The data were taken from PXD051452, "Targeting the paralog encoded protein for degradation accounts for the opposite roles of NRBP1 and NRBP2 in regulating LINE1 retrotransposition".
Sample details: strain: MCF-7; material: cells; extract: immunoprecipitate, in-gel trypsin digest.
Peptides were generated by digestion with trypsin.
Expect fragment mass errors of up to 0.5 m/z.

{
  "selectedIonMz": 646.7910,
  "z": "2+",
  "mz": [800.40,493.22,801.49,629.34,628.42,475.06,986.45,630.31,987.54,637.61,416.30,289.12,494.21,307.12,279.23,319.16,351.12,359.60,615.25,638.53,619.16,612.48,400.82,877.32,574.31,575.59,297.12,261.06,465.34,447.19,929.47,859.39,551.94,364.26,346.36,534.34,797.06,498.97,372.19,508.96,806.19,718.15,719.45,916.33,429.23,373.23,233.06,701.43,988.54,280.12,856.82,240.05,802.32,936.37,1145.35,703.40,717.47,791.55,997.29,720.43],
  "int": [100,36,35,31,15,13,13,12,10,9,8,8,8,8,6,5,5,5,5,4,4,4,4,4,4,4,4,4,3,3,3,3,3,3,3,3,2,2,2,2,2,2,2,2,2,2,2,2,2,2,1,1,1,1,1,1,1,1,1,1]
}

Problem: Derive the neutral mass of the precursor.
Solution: Neutral mass = 2 × (m/z − 1.00728) = 1291.567 Da.

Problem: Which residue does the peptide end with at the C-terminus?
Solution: R (arginine).

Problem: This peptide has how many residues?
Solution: Residues: 12.

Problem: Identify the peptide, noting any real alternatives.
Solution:
  (ac)-TYGEPESAGPSR (85%)
  another sequence or form (15%)

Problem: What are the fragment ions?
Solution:
279.23 a2
289.12 b2-H2O
307.12 b2
364.26 b3
400.82 y8++
416.30 y4
475.06 b4-H2O
493.22 b4
494.21 b4 isotope
574.31 y6
637.61 p-H2O++
719.45 b6
720.43 b6 isotope
800.40 y8
801.49 y8 isotope
806.19 b7
859.39 b8-H2O
877.32 b8
916.33 b9-H2O
929.47 y9
986.45 y10
987.54 y10 isotope

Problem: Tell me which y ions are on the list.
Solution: y4, y6, y8, y9 and y10.